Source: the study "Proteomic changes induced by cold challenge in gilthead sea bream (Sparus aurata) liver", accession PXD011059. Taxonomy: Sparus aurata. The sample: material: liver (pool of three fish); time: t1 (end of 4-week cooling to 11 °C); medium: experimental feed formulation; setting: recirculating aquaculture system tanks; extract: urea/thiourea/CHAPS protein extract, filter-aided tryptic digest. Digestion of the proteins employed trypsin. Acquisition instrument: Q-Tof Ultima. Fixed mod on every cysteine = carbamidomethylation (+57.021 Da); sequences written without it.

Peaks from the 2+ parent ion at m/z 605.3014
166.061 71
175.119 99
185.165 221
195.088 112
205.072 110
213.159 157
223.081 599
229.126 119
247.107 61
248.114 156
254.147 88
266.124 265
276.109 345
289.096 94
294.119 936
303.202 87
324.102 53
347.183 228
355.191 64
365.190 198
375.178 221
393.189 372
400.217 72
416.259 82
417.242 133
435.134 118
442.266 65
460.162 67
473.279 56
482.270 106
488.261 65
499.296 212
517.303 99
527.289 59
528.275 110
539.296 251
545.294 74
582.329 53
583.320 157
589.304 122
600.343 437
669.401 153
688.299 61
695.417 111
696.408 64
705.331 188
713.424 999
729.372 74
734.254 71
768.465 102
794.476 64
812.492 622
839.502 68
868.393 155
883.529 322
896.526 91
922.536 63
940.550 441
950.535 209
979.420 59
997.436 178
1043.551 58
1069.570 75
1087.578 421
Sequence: LVEYCQNGVK
Confidence in the match: 0.90
From protein: Aldehyde dehydrogenase 1 family member L1 (ALDH1L1, A0A671UEE5)
Protein's organism: Sparus aurata
Neutral mass: 1208.588 Da
Stretches of unproven order: L1-V2, C5-Q6, G8-K10
Peak labels: a2 = 185.17 | b2 = 213.16 | y3 = 303.20 | y4-NH3 = 400.22 | y4 = 417.24 | y5-NH3 = 528.28 | y6-NH3 = 688.30 | y6 = 705.33 | y7 = 868.39 | y8-H2O = 979.42 | y8 = 997.44